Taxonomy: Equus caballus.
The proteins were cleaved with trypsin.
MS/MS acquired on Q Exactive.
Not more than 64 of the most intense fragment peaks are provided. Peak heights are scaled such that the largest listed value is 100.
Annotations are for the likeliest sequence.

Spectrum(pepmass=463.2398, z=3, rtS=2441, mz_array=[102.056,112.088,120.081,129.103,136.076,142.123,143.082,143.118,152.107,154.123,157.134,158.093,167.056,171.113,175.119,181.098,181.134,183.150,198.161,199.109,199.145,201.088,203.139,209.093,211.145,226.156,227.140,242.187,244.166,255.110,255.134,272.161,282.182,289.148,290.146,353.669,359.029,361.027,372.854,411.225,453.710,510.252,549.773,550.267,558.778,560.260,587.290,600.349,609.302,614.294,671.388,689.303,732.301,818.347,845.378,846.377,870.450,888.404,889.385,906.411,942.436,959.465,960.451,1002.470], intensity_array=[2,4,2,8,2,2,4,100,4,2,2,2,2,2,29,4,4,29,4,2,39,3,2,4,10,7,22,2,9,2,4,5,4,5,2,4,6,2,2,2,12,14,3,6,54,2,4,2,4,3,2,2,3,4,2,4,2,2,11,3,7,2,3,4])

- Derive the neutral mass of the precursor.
  (m/z − 1.00728) × 3 = 1386.698 Da.

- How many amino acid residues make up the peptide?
  Its length is 11 residues.

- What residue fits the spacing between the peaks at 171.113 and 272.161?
  The gap is 101.048, which matches threonine (T), residue mass 101.048.

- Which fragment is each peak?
  175.119 y(1); 290.146 y(2); 289.148 y(4)^2; 353.669 y(5)^2; 906.411 y(7); 453.710 y(7)^2; 510.252 y(8)^2; 558.778 y(9)^2; 372.854 y(9)^3; 609.302 y(10)^2; 171.113 b(1); 272.161 b(2); 158.093 y(1)-17; 560.260 y(4)-17; 689.303 y(5)-17; 818.347 y(6)-17; 888.404 y(7)-18; 889.385 y(7)-17; 1002.470 y(8)-17; 550.267 y(9)-17^2; 143.118 a(1); 244.166 a(2); 181.098 TP-18 internal; 183.150 PL-28 internal; 199.109 TP internal; 201.088 AE internal; 211.145 PL internal; 282.182 PLA internal; 411.225 PLAE internal; 102.056 Imm-E; 112.088 Imm-R-17

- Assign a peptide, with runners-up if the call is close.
  [+57.0215]-LTPLAEEMRDR
ID confidence: fairly high